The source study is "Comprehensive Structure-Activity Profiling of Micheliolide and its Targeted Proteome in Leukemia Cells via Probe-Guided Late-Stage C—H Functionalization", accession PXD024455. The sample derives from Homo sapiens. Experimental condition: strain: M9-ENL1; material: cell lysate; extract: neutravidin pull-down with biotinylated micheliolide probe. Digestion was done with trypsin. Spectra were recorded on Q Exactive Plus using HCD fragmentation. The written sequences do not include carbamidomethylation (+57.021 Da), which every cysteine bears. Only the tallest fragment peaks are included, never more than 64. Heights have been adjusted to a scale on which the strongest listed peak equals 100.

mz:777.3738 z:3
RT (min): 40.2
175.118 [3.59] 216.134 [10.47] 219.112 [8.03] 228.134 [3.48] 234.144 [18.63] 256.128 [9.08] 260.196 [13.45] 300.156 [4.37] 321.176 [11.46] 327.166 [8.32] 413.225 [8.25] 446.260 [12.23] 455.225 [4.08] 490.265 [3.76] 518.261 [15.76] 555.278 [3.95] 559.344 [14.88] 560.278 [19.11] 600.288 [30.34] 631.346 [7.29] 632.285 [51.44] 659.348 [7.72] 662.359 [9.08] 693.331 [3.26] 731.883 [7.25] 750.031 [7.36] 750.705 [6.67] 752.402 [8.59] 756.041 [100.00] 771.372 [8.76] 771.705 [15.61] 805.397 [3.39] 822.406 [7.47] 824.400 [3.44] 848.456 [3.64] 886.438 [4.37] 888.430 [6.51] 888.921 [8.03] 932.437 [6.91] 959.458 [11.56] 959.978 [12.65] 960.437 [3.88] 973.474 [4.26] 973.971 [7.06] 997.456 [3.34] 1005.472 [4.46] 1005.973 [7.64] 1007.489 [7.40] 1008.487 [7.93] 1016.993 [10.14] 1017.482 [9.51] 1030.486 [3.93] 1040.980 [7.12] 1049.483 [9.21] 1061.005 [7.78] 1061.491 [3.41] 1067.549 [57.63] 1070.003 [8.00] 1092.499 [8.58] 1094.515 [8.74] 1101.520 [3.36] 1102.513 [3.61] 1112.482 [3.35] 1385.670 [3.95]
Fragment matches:
234.14 → y2+ +SK
321.18 → y3+ +S
555.28 → y5+ +SF
632.29 → y10++
959.46 → y16++
1101.52 → y19++ +AGR
413.23 → b5+
752.40 → b8+ +PLE
1067.55 → b11+ +LSD
888.43 → b16++
1005.47 → b18++ +SF
1092.50 → b20++ +SS
216.13 → y2-H2O+
600.29 → y10-CH4SO++
848.46 → b9-NH3+
756.04 → prec-CH4SO+++
771.37 → prec-H2O+++
771.71 → prec-NH3+++
1005.97 → b18++ iso1
What it could be: {"GAAGRPLELSDFRM(ox)EESFSSK": "90%"}
Mods: oxidation on M14
Formula: C99H156N28O35S
Monoisotopic mass: 2329.1009 Da
Precursor error: -0.6 ppm
Taxon: Homo sapiens
Neutral mass: 2329.100 Da